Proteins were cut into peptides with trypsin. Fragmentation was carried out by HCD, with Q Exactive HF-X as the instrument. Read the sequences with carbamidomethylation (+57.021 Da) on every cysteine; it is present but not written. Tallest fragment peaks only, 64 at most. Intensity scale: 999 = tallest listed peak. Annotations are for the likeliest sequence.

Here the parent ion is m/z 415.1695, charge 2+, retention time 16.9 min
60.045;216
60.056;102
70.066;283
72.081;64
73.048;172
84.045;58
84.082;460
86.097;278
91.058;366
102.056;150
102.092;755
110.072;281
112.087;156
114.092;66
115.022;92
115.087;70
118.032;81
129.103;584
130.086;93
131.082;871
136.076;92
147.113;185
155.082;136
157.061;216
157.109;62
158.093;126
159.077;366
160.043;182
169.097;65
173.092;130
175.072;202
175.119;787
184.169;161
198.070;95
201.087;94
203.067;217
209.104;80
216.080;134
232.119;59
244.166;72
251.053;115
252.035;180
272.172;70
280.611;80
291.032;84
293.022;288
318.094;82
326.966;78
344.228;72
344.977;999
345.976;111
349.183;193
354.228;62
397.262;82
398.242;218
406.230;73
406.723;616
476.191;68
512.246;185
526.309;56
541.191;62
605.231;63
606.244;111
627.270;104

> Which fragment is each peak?
175.119 y1 +R | 349.183 y3 +SS | 512.246 y4 +Y | 627.270 y5 +D | 203.067 b2 +SD | 318.094 b3 +D | 157.109 y1-H2O | 158.093 y1-NH3 | 60.045 a1 | 175.072 a2 | 112.087 immonium R-NH3 | 136.076 immonium Y

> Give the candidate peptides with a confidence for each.
SDDYSSR (prob. 95%)